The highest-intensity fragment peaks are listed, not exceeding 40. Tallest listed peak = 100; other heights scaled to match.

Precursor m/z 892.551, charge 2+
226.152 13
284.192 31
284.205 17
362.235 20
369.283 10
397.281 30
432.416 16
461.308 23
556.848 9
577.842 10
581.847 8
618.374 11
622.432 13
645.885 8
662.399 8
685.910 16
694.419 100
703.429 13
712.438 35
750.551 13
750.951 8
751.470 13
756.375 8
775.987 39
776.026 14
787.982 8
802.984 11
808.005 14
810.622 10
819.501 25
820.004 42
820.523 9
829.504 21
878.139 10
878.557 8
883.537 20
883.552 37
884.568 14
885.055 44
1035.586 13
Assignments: y3+ = 362.235 | y4+ = 461.308 | y10++ = 581.847 | y11++ = 645.885 | y12++ = 694.419 | y13++ = 750.951 | b3+ = 284.192 | b4+ = 397.281 | b6+ = 622.432 | b12++ = 662.399 | b14++ = 775.987 | b15++ = 819.501 | y12-NH3++ = 685.910 | b13-NH3++ = 703.429 | p-H2O++ = 883.552 | b15++ iso1 = 820.004
Candidate peptides:
1. AVLLPKKTESQKVKSK	very strong, 99%
Modified residues: none; Explained intensity: 55%; Bond coverage: 8 of 15; Source protein: Histone H2A.J (H2aj, Q8R1M2); Protein positions: 114-129; Neutral mass: 1783.087 Da; Order not shown by the fragments: A1-L3, K7-K12

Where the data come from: Taxonomy: Mus musculus. Conditions of this sample: material: cerebellum; extract: endogenous peptide extract. The analysis was done without digesting the sample with a protease. Instrument used: timsTOF HT.